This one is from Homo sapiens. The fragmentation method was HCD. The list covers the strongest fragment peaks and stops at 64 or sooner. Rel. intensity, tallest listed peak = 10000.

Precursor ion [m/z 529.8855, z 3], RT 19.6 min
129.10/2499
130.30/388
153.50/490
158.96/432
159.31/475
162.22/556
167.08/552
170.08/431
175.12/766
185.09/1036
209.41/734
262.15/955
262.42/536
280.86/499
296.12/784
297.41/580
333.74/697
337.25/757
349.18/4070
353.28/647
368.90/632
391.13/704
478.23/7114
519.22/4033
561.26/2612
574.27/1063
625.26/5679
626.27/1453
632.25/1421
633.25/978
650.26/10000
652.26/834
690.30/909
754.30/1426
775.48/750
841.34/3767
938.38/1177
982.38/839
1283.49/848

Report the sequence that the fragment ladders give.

Converting the precursor at m/z 529.8855 (3+) to neutral mass gives 1586.635 Da.

y series (read from the C-terminus; start 19.018, water plus a proton):
y1 175.12: +156.10 = R
y2 262.15: +87.03 = S
y3 349.18: +87.03 = S
y4 478.23: +129.05 = E
y5 625.26: +147.03 = M(+15.99)
y6 754.30: +129.04 = E
y7 841.34: +87.04 = S
y8 938.38: +97.04 = P
Step from the last y ion to MH+: 649.26 = a gap that this step does not resolve

The b-ion series, read from the N-terminus, with a start of 1.007 (one proton):
b(n) 519.22: +518.21 = a gap that this step does not resolve
b(n) 650.26: +131.04 = M

These singly charged ions give only part of the sequence: <518.21>MPSEM[Oxidation]ESSR.

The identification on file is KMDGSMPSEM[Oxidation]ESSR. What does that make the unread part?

518.21 Da is KMDGS, whose residues add up to 518.216.
Peptide mass: 1586.637 Da (calculated).

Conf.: 99%
Annotation:
650.26,b6
478.23,y4
625.26,y5
349.18,y3
519.22,b5
841.34,y7
561.26,y5-CH4SO
754.30,y6
632.25,b6-H2O
938.38,y8
185.09,internal-PS
633.25,b6-NH3
262.15,y2
690.30,y6-CH4SO
175.12,y1
167.08,internal-PS-H2O